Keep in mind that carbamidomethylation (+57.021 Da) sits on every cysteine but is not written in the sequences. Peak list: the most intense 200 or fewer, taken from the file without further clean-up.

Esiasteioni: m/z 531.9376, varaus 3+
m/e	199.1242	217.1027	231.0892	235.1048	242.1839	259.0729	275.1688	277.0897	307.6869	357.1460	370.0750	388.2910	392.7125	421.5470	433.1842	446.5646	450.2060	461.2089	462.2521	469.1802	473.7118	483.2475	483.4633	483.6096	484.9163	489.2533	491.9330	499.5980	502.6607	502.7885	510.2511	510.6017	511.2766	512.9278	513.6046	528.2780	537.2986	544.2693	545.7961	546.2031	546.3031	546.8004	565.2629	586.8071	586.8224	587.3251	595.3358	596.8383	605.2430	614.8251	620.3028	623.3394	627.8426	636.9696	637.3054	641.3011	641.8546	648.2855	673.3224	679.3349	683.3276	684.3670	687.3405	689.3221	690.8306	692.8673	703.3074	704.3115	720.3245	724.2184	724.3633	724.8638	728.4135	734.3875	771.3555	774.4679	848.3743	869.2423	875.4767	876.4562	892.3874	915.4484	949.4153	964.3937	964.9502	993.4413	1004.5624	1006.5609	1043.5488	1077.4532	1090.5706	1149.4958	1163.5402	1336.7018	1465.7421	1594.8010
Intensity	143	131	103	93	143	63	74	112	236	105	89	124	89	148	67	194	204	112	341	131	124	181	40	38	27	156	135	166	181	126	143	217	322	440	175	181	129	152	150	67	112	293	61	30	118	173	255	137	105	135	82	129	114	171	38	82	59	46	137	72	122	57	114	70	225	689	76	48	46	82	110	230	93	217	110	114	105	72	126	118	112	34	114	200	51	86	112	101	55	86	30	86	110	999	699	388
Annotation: 388.2910 is y3 +LKK | 875.4767 is y7 | 1090.5706 is y9 +SK | 545.7961 is y9²⁺ | 595.3358 is y10²⁺ +V | 1336.7018 is y11 +M[Oxidation] | 1465.7421 is y12 +E | 489.2533 is y12³⁺ | 512.9278 is y13³⁺ +A | 848.3743 is b8 | 1149.4958 is b10 +DW | 307.6869 is y5-NH3²⁺ | 728.4135 is y6-H2O | 586.8224 is y10-NH3²⁺ | 724.3633 is y12-H2O²⁺ | 724.8638 is y12-NH3²⁺ | 510.6017 is prec-CH4SO³⁺ | 546.3031 is y9²⁺ 13C
Suggested sequence: GAEM[Oxidation]VSKEDWGLKK, probability 98%
Modified residues: oxidation on M4
Calculated mass: 1592.7868 Da
Explained intensity: 30%
Cleavages seen: 9 of 13
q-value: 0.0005
Source protein: Small ribosomal subunit protein bS6 (rpsF, A5FE77)
Position in protein: 34-47
Neutral mass: 1592.791 Da
Residues the ladder does not order: S6-K7, D9-W10, L12-K14

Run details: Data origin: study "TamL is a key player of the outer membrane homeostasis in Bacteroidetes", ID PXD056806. Source species: Flavobacterium johnsoniae. The sample: medium: CYE medium. Proteins were cut into peptides with trypsin. For these measurements the instrument was timsTOF Pro.